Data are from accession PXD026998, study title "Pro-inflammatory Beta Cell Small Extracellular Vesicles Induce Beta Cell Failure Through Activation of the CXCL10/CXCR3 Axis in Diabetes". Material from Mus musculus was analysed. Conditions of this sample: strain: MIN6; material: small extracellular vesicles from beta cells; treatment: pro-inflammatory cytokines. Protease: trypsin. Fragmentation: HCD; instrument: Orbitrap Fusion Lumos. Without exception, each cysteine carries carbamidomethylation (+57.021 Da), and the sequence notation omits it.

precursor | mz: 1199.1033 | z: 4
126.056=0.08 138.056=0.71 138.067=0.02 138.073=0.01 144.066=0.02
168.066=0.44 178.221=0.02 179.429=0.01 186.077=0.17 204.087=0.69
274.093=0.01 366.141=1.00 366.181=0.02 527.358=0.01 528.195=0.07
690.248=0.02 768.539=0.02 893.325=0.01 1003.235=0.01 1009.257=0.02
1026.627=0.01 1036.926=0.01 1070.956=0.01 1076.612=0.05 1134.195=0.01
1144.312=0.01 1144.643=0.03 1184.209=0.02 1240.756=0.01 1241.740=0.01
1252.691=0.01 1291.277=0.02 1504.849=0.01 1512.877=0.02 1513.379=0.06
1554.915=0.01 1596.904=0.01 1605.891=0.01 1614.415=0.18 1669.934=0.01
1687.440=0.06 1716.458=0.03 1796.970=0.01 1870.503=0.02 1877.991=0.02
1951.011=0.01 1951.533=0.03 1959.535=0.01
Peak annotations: 366.141 HexHexNAc; 138.056 HexNAc fragment; 204.087 HexNAc; 168.066 HexNAc-2H2O; 1614.415 Y1^2+; 186.077 HexNAc-H2O; 528.195 Hex2HexNAc; 1687.440 Y1+Fuc^2+; 1513.379 Y0^2+ M+1; 1076.612 Y1^3+; 1144.643 Y2^3+ M+1; 1512.877 Y0^2+; 144.066 HexNAc fragment; 768.539 y7; 1291.277 y23^2+; 1184.209 y21^2+; 1026.627 y18^2+; 1144.312 Y2^3+; 527.358 y5; 1240.756 y22^2+
Suggested sequence: VTN[+1768.6395]ETLTLTFTVLQDIPVRDLKPAIVK
ID confidence: probable
PTMs: an N-glycan of composition HexNAc4Hex5Fuc1 on N3 | Mass error: +3.6 ppm | Share of listed intensity explained: 88% | Organism: Bos taurus | Order not shown by the fragments: V1-E4, T7-T9, F10-D20, L21-K22, P23-K27